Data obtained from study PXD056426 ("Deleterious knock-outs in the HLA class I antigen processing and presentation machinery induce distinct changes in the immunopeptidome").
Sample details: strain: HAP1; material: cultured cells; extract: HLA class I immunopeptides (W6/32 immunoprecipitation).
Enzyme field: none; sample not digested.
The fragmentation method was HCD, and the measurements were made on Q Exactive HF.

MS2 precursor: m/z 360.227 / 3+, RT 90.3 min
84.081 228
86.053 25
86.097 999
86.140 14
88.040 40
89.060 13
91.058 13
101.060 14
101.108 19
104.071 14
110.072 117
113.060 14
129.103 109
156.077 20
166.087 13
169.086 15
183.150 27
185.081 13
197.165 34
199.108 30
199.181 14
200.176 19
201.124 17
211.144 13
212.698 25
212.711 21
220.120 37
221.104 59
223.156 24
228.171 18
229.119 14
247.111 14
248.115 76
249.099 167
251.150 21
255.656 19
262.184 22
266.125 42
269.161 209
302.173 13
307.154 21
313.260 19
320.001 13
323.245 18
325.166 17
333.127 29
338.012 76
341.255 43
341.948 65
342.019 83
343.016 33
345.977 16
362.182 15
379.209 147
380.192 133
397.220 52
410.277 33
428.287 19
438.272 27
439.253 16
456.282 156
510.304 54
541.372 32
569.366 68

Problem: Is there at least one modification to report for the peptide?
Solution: The answer is no.

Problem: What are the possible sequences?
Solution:
#1 KVLDILQHI (prob. 99%)

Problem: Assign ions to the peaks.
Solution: 84.081 is Imm-K-NH3, 86.097 is Imm-L/I, 88.040 is Imm-D, 101.108 is a1, 110.072 is Imm-H, 200.176 is a2, 201.124 is int. LD-CO, 211.144 is b2-NH3, 228.171 is b2, 229.119 is int. LD, 251.150 is y2-H2O, 255.656 is y4++, 266.125 is int. QH, 269.161 is y2, 313.260 is a3, 323.245 is b3-H2O, 341.255 is b3, 379.209 is y3-H2O, 380.192 is y3-NH3, 397.220 is y3, 428.287 is a4, 438.272 is b4-H2O, 439.253 is b4-NH3, 456.282 is b4, 510.304 is y4, 541.372 is a5, 569.366 is b5